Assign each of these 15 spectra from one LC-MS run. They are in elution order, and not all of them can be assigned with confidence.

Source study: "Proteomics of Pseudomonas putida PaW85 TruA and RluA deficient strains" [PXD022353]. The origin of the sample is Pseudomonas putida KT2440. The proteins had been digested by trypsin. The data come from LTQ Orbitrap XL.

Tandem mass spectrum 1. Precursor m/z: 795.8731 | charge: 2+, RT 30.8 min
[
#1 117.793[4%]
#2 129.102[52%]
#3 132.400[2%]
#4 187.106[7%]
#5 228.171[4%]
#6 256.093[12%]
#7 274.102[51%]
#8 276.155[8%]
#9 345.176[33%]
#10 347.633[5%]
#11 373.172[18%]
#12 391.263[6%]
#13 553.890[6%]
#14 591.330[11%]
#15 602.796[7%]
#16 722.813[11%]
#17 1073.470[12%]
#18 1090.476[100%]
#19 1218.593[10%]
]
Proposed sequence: GTDVKPSSNHYEEK
Match probability: 0.90
Molecular formula: C67H103N19O26
Calculated mass: 1589.7322 Da
Share of listed intensity explained: 87%
Order not shown by the fragments: G1-D3, P6-E12
Matched peaks: 1090.476 y9, 129.102 y1-18, 274.102 b3, 345.176 a4, 373.172 b4, 256.093 b3-18, 1073.470 y9-17, 722.813 b13^2, 1218.593 y10, 276.155 y2, 228.171 int VK

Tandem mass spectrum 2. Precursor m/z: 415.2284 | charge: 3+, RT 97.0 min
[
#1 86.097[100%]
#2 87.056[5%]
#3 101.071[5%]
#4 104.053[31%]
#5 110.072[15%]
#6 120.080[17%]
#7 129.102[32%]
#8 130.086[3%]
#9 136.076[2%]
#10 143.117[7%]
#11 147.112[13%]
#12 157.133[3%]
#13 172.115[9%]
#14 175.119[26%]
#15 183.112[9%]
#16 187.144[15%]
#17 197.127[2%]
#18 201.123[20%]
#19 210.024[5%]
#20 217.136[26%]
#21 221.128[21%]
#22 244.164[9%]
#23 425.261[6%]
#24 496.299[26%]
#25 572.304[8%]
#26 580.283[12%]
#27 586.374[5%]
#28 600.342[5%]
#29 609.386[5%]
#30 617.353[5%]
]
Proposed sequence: unidentified

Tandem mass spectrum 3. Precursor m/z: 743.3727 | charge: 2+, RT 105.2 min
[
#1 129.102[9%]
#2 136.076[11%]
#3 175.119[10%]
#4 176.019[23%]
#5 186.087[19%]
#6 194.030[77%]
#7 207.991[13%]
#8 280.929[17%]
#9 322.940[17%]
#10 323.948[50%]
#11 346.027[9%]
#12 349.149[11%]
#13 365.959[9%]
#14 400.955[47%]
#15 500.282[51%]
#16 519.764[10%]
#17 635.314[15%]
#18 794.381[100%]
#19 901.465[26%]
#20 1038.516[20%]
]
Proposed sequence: NAYVHGAWNLGQR
Match probability: 0.90
Molecular formula: C66H96N22O18
Calculated mass: 1484.7273 Da
Share of listed intensity explained: 20%
Order not shown by the fragments: N1-A2, G6-Q12
Matched peaks: 901.465 y8, 1038.516 y9, 186.087 b2, 349.149 b3, 136.076 imm(Y), 175.119 y1, 519.764 y9^2

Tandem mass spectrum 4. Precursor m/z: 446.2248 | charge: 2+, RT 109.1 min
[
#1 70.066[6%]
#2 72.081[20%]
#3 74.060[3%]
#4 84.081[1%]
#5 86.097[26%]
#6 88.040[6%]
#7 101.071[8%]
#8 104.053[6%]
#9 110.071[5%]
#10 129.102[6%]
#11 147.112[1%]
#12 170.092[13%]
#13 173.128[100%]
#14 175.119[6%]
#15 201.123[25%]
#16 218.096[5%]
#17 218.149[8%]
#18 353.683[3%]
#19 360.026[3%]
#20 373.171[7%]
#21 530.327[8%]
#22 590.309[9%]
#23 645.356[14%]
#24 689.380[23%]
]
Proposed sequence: SLSQEEAK
Match probability: 0.40
Could also be: something else 0.60
Matched peaks: 173.128 a2, 86.097 imm(L/I), 201.123 b2, 218.149 y2, 101.071 imm(Q), 129.102 y1-18, 147.112 y1, 84.081 imm(K-17)

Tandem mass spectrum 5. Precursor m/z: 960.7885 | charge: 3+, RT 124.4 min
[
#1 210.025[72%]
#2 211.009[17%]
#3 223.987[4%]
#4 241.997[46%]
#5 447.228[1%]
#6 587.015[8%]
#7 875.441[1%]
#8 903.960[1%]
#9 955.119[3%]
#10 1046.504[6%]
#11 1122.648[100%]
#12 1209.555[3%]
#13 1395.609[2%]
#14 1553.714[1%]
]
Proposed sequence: VSISGHTDAKPYAGTGEYGNWELSANR
Match probability: 0.60
Could also be: something else 0.40
Matched peaks: 1046.504 y9, 955.119 parent-17^3, 1209.555 y10, 1395.609 y12, 1553.714 y14, 447.228 y4, 875.441 y7

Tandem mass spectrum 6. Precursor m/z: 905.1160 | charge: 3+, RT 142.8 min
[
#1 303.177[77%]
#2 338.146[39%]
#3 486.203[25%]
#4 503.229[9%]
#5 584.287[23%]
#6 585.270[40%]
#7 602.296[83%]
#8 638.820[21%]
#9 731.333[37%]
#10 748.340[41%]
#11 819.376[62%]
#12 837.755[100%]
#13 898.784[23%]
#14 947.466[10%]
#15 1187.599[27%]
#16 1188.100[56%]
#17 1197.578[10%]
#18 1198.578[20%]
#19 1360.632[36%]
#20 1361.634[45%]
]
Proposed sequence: unassigned

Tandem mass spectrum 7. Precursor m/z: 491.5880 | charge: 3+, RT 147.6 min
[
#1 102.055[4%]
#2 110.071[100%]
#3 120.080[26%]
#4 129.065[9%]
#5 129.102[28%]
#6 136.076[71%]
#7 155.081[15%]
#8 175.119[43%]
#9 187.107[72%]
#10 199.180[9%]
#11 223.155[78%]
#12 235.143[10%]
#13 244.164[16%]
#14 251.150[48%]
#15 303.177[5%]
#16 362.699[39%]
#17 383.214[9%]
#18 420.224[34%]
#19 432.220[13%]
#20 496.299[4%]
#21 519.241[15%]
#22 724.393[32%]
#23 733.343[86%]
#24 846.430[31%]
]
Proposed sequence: not identified

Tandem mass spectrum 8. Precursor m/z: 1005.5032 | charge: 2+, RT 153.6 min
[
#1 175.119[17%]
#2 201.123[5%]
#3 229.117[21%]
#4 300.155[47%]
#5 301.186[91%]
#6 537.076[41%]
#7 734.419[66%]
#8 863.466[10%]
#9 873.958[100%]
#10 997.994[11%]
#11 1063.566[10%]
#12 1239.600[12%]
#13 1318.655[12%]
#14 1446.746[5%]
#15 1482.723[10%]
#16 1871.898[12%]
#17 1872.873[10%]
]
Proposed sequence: no confident match

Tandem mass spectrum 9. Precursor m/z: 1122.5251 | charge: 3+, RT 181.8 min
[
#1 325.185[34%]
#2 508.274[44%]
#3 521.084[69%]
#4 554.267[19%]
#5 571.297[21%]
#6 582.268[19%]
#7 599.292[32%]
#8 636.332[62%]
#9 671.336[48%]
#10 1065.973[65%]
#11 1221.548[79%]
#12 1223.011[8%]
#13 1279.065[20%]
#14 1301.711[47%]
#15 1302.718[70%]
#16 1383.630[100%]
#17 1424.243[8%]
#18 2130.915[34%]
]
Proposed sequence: no confident match

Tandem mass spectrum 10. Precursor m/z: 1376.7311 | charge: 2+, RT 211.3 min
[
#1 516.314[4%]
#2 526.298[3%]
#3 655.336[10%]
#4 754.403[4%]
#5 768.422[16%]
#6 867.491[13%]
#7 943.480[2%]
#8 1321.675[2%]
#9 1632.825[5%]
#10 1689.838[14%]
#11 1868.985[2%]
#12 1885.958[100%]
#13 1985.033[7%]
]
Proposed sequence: LVEGGAQLVPVGPDVNYQLTADLVER
Match probability: 0.90
Molecular formula: C122H198N32O40
Calculated mass: 2751.4443 Da
Share of listed intensity explained: 95%
Order not shown by the fragments: L1-Q7, P10-V11, P13-V15, N16-D22, L23-R26
Matched peaks: 1885.958 y17, 768.422 b8, 1689.838 y15, 867.491 b9, 655.336 b7, 1985.033 y18, 1632.825 y14, 516.314 y4, 943.480 y17^2, 1321.675 y11

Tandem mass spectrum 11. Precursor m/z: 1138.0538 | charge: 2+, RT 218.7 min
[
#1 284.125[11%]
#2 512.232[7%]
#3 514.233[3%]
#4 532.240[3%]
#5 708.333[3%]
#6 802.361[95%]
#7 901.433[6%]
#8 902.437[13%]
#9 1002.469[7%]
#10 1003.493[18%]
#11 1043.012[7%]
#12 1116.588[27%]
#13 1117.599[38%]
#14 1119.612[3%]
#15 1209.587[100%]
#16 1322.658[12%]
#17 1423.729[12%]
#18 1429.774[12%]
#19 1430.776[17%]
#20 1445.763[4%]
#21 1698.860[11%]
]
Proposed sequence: LDANYFQTLPYLQNFNEGK
Match probability: 0.90
Molecular formula: C105H151N25O32
Calculated mass: 2274.0957 Da
Share of listed intensity explained: 34%
Order not shown by the fragments: L1-Y5, F6-Q7, P10-Q13, N14-K19
Matched peaks: 1209.587 y10, 1322.658 y11, 1423.729 y12, 1698.860 y14, 708.333 y6

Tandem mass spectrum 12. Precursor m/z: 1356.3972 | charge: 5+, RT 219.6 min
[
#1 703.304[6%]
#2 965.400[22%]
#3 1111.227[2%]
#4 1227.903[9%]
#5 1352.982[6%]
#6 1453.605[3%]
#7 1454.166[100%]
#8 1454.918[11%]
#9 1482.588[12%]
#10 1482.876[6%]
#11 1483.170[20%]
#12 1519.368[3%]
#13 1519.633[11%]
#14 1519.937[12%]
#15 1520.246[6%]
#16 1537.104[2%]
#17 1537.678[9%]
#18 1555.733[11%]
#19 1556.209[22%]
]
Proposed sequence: not identified

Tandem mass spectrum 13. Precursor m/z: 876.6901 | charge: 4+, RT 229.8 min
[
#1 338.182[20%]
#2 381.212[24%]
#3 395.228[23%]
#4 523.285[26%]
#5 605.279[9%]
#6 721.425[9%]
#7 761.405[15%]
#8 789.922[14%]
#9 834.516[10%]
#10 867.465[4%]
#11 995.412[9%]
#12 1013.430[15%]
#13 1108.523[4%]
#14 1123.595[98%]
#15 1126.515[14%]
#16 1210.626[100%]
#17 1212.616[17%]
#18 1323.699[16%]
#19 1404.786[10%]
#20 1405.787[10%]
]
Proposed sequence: no reliable match

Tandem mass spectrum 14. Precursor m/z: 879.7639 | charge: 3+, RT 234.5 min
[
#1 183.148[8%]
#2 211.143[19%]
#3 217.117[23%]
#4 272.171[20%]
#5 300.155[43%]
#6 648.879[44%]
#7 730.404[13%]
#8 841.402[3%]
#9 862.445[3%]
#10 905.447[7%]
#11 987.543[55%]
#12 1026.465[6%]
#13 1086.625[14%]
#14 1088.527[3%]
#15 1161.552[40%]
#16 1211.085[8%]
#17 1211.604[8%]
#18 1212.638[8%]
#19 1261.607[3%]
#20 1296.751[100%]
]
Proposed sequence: AMTDEEIKAVAEFFARPASQEVTP
Match probability: 0.60
Could also be: something else 0.40
Matched peaks: 1161.552 b21^2, 217.117 y2, 1211.085 b22^2, 905.447 b16^2, 1261.607 b23^2, 1088.527 b10

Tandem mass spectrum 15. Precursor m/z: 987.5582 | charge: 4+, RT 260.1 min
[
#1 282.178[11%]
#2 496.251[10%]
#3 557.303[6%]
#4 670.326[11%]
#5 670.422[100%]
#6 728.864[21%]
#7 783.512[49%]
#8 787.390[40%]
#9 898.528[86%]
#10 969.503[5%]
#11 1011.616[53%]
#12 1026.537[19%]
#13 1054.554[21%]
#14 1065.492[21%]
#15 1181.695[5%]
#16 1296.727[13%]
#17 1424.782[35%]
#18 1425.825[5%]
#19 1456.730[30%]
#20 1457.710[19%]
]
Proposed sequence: LAPFGATEPGISSVELLLPLAMTLVEDGLLDLPTLLAR via the M+1 peak
Match probability: 0.90
Molecular formula: C181H301N41O54S
Calculated mass: 3945.1788 Da
Share of listed intensity explained: 74%
Order not shown by the fragments: L1-P3, F4-A6, T7-E8, P9-I11, S12-E15, L16-E26, G28-L29, P33-R38
Matched peaks: 670.422 y6, 898.528 y8, 1011.616 y9, 783.512 y7, 787.390 b8, 1456.730 b15, 1054.554 b11, 1296.727 y12, 282.178 b3, 557.303 b6, 1181.695 y11